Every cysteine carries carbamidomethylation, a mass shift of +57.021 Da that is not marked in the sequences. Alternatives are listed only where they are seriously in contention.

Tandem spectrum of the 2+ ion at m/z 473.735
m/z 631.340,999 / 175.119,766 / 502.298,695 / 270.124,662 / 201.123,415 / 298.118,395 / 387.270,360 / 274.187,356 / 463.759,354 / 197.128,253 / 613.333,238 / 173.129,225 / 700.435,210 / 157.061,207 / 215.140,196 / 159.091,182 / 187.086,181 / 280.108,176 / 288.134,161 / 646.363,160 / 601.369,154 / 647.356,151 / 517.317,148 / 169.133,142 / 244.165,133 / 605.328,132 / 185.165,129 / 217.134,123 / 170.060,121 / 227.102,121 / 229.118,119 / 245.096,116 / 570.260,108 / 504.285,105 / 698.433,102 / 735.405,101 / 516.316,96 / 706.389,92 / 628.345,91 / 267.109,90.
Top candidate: EWEDLVR, probability 99%
Calculated mass: 945.4556 Da
Backbone bonds with an ion: 5 of 6
From protein: DNA-directed RNA polymerase subunit beta (rpoB, O67762)
Protein positions: 317-323
Organism: Aquifex aeolicus
Peptide ends: one end was not made by the enzyme
Annotation:
* 159.091 = immonium W
* 175.119 = y1
* 201.123 = DL-CO internal
* 229.118 = DL internal
* 274.187 = y2
* 288.134 = a2
* 298.118 = b2-H2O
* 387.270 = y3
* 502.298 = y4
* 613.333 = y5-H2O
* 631.340 = y5

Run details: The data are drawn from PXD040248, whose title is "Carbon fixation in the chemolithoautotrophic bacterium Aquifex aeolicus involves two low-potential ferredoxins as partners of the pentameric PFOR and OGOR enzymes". Species sampled: Aquifex aeolicus. Recorded for this sample: strain: VF5; material: cells; medium: SME mineral medium with thiosulfate under H2/CO2; time: late exponential phase; extract: total protein extract (5% SDS), S-Trap digestion. The protein sample was treated with trypsin for digestion. MS instrument: Q Exactive | fragmentation: HCD.